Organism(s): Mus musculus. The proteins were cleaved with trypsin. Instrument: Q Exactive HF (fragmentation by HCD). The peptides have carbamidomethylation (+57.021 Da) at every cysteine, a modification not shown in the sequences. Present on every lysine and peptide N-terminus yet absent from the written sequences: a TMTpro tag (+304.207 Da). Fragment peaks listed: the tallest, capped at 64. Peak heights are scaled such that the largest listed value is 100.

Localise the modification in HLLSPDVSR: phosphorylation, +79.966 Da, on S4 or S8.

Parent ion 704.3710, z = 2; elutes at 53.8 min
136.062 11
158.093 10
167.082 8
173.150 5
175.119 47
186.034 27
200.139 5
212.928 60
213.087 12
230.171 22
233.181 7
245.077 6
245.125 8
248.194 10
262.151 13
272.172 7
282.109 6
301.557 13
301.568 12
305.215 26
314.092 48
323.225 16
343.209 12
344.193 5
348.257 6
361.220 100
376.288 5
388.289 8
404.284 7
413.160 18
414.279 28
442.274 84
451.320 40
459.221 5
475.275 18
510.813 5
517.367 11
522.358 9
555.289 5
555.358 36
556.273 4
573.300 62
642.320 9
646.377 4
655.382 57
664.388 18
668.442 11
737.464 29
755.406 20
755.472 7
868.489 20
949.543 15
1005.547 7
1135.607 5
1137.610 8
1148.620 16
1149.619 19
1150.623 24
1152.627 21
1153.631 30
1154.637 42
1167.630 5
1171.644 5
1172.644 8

Agreement with y2 at 262.151, y3 at 361.220 and y5 at 573.300 is found for S4 but not for S8. site: S4 | peptide: HLLS[+79.9663]PDVSR.

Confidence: very high
Peak assignments: {"y1-NH3": 158.093, "y1": 175.119, "internal PD": 213.087, "y2-NH3": 245.125, "y2": 262.151, "cleaved tag": 305.215, "y3-H2O": 343.209, "y3-NH3": 344.193, "y3": 361.220, "a1": 414.279, "b1": 442.274, "y4-NH3": 459.221, "b6-H3PO4++": 475.275, "y5-H2O": 555.289, "b2": 555.358, "y5-NH3": 556.273, "y5": 573.300, "y6-H3PO4": 642.320, "precursor-H3PO4++": 655.382, "b3": 668.442, "b4-H3PO4": 737.464, "y7-H3PO4": 755.406, "y8-H3PO4": 868.489, "b6-H3PO4": 949.543}